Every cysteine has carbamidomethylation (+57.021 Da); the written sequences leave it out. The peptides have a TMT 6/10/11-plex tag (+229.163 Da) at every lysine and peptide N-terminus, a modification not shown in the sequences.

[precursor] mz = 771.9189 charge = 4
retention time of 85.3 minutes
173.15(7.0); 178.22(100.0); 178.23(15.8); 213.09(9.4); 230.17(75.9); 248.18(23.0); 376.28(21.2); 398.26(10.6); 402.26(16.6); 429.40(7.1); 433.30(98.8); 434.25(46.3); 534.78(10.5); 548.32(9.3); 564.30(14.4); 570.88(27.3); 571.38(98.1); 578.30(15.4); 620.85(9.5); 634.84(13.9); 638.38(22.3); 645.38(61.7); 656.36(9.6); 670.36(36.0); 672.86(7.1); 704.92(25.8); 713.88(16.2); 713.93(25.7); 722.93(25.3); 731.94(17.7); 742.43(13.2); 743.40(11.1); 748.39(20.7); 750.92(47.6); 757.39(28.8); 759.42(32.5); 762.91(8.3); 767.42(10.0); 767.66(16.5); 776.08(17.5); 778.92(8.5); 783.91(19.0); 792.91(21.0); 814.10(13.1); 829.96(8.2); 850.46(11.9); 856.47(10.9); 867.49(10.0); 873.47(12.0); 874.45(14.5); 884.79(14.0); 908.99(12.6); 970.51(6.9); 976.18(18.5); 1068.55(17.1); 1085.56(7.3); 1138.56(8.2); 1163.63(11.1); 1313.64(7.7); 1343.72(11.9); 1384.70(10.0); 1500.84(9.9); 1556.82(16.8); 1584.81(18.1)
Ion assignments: y1 (376.28); y2 (433.30); y3 (548.32); y4 (645.38); y5 (759.42); y6 (874.45); y10 (1500.84); y10++ (750.92); y12++ (829.96); y13++ (873.47); y14++ (908.99); b2 (402.26); b6 (867.49); b6++ (434.25); b8++ (534.78); b9++ (578.30); b10++ (634.84); b11++ (670.36); b12++ (713.88); b13++ (757.39); b14 (1584.81); b14++ (792.91); b19++ (1163.63); b19+++ (776.08); b20+++ (814.10); b22+++ (884.79); b4-NH3 (638.38); b6-NH3 (850.46); b9-NH3 (1138.56); b13-H2O++ (748.39); b14-H2O++ (783.91); a14 (1556.82); precursor-H2O++++ (767.42); precursor-NH3++++ (767.66); int PD (213.09); int PATKD (742.43); int PATKDN (856.47); intact tag (230.17)
Top candidate: ATPRPDSNSLASSAPATKDNPDGK
Conf.: almost certain, 99%
Modifications: only the fixed ones | Formula: C122[13C]12H221N34[15N]3O45 | Monoisotopic mass: 3083.6456 Da | Explained intensity: 62% | Bond coverage: 15 of 23 | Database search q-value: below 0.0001 | From protein: Treacle protein (Tcof1, O08784) | Organism: Mus musculus

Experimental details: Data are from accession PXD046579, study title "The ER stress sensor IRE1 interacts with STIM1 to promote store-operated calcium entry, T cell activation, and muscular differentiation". In terms of species, the sample is from Mus musculus. Lysis, trypsin digestion, TMT labelling, pooling, Fe-NTA phosphopeptide enrichment; nanoLC C18 180 min gradient on Orbitrap Fusion Lumos, DDA with HCD MS2 in Orbitrap. Conditions of this sample: strain: mouse embryonic fibroblasts; material: cells; medium: 25 mM glucose medium; extract: Fe-NTA phosphopeptide enrichment; mixed genotypes: IRE1 knockout and IRE1 knockout with IRE1-HA re-expression. Digested with trypsin. Instrument: Orbitrap Fusion Lumos; fragmentation: HCD.